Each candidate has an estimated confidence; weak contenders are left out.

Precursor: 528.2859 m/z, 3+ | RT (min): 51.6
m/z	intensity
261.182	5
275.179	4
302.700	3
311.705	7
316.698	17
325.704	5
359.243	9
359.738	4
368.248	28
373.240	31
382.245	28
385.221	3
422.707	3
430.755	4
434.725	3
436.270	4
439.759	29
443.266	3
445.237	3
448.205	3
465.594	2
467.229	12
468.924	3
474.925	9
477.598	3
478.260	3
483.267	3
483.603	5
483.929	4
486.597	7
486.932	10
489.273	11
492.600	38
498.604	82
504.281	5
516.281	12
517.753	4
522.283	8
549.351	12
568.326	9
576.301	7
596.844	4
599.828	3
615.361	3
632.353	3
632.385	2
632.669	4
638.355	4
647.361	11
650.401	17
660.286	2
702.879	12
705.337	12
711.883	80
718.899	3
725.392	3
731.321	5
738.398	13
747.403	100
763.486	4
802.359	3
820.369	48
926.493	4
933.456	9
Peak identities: 448.205 y5; 576.301 y6; 705.337 y7; 820.369 y8; 933.456 y9; 467.229 y9^2; 517.753 y10^2; 436.270 b4; 549.351 b5; 275.179 b5^2; 650.401 b6; 325.704 b6^2; 763.486 b7; 382.245 b7^2; 439.759 b8^2; 504.281 b9^2; 568.326 b10^2; 596.844 b11^2; 647.361 b12^2; 711.883 b13^2; 747.403 b14^2; 802.359 y8-H2O; 632.385 b6-H2O; 316.698 b6-H2O^2; 373.240 b7-H2O^2; 430.755 b8-H2O^2; 638.355 b12-H2O^2; 702.879 b13-H2O^2; 738.398 b14-H2O^2; 522.283 precursor-H2O^3
Interpretation: HKAVLTIDEKGTEAA
ID confidence: near certain, 99%
Alternative assignments: none
PTMs: none
Chemical formula: C68H115N19O24
Theoretical neutral mass: 1581.8362 Da
Precursor mass error: -0.2 ppm
Share of listed intensity explained: 63%
Protein match: Alpha-1-antitrypsin (SERPINA1, P01009)
Taxon: Homo sapiens
Observed mass: 1581.836 Da
Stretches of unproven order: H1-V4

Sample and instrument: Sample origin: Homo sapiens. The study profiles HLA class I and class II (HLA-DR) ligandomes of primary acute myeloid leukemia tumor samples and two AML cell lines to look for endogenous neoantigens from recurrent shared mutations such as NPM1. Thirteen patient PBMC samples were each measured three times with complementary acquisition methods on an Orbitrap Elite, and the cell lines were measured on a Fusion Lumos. Digestion: none; peptides measured without protease treatment. The fragmentation method was CID.